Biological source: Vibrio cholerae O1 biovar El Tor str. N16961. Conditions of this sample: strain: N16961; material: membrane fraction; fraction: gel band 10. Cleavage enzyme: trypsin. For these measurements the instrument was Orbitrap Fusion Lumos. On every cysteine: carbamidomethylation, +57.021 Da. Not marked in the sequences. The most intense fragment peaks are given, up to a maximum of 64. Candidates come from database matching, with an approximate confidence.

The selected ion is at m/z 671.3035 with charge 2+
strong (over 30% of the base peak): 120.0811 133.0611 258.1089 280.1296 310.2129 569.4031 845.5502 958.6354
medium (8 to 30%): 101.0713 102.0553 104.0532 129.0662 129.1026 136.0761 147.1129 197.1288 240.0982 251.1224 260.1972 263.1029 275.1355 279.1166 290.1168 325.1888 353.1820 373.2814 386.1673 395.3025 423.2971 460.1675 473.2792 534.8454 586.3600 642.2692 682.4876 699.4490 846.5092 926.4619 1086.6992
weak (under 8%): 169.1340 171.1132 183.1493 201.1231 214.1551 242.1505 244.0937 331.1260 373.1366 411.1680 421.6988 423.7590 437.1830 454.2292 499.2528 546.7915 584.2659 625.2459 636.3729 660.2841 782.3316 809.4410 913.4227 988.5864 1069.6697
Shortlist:
1. ISNEESISAMFN	90%
Modifications: none; Molecular formula: C56H88N14O22S; Error: +0.5 ppm; Backbone bonds with an ion: 5 of 11; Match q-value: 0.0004; Neutral mass: 1340.592 Da
Peak identities:
m/z 102.06: imm E
m/z 104.05: imm M
m/z 120.08: imm F
m/z 133.06: y1
m/z 201.12: b2
m/z 263.10: y2-NH3
m/z 280.13: y2
m/z 290.12: internal-SAM
m/z 331.13: internal-SNE
m/z 373.14: internal-NEE
m/z 411.17: y3
m/z 437.18: internal-SAMF
m/z 460.17: internal-SNEE
m/z 642.27: b6-H2O
m/z 660.28: b6
m/z 913.42: b9-H2O